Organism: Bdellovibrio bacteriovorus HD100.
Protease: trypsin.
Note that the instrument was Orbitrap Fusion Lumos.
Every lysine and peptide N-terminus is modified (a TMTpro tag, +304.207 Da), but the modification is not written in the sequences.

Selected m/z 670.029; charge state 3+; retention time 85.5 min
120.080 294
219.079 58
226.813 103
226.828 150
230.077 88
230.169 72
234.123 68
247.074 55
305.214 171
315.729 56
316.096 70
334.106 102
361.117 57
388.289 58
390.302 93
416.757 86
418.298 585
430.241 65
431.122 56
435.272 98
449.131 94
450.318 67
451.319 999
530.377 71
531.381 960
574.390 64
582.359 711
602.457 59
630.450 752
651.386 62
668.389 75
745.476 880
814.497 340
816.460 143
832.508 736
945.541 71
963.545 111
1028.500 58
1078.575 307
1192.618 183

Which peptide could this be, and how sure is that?
1) ILVDSMDNFSMK (confident)

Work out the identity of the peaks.
imm. F: 120.080
int SM: 219.079
int DN: 230.077
int MD: 247.074
intact tag: 305.214
int DSM-H2O: 316.096
int DSM: 334.106
int MDN: 361.117
a1: 390.302
b1: 418.298
int DSMD: 449.131
y1: 451.319
b2: 531.381
y2: 582.359
a3: 602.457
b3: 630.450
y3-H2O: 651.386
b4: 745.476
b5-H2O: 814.497
y4: 816.460
b5: 832.508
b6-H2O: 945.541
b6: 963.545
y6-NH3: 1028.500
b7: 1078.575
b8: 1192.618

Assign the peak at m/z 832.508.
The signal at m/z 832.508 is annotated b5: the first 5 residues (ILVDS), charge 1+.

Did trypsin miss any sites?
No.

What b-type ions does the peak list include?
b1, b2, b3, b4, b5, b6, b7 and b8.

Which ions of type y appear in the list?
y1, y2 and y4.